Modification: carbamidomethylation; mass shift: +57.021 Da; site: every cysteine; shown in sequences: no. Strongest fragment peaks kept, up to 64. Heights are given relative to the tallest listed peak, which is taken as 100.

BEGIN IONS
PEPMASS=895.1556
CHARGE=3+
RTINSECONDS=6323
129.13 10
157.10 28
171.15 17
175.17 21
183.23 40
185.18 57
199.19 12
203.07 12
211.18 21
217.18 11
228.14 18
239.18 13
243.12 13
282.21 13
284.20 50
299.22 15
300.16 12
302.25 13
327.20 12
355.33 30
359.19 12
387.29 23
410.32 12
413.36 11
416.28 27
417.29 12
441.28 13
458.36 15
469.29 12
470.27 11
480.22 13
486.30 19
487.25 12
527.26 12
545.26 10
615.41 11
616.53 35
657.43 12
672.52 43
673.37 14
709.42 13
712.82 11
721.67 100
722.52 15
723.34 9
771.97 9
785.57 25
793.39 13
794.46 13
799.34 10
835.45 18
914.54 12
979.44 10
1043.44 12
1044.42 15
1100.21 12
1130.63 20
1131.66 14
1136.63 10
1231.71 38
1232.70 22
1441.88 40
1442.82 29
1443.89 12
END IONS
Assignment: ALVAMLEGMVAGVPITSEEIGAQLKR (confidence 99%)
Mods: none
Chemical formula: C117H203N31O36S2
Calculated mass: 2682.4448 Da
Precursor error: +0.0 ppm
Share of listed intensity explained: 54%
Cleavages seen: 14 of 25
Taxon: Mycolicibacterium smegmatis
Neutral mass: 2682.445 Da
Order not fixed by the main ion series: A1-L2, L6-V10, A11-V13, P14-I15, S17-E18, A22-Q23, L24-K25
Explained peaks:
- 721.67: y13 2+
- 185.18: b2
- 284.20: b3
- 672.52: y6
- 1441.88: y13
- 1231.71: y11
- 616.53: y11 2+
- 355.33: b4
- 1442.82: y13 13C
- 157.10: y1-H2O or a2
- 416.28: y3
- 785.57: y7
- 1232.70: y11 13C
- 175.17: y1
- 1130.63: y10
- 486.30: b5
- 835.45: y16 2+
- 673.37: y6 13C
- 1131.66: y10 13C
- 914.54: y8
- 1043.44: y20 2+ or y9
- 615.41: y5

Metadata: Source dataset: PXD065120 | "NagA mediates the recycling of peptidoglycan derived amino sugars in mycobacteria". Sampled organism(s): Mycolicibacterium smegmatis. Recorded for this sample: material: whole cells; medium: Middlebrook 7H9; time: mid-exponential phase (OD600 0.8); genotype: wild type. Protein cleavage by trypsin. The instrument was Orbitrap Fusion. The fragment scans are low resolution (about ±0.5 m/z).